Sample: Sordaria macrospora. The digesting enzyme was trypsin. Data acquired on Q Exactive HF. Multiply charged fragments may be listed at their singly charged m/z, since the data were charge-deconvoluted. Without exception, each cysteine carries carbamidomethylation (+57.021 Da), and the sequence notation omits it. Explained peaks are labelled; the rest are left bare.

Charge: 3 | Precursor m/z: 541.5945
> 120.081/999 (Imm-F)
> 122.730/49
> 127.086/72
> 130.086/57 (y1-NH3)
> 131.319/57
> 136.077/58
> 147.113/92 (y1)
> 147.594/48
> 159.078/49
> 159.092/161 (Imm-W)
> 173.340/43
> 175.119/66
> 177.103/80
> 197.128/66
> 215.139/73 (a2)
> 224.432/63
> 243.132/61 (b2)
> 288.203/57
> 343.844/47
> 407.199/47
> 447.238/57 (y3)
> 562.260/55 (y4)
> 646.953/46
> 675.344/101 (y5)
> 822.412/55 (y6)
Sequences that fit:
* IEGDVETGFIDNWK [90%]
Modified residues: none
Monoisotopic mass: 1621.7624 Da
Error: -0.5 ppm
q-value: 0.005
Source protein: Uncharacterized protein (SMACR_01282, A0A8S8ZXI4)
Organism: Sordaria macrospora
Measured neutral mass: 1621.762 Da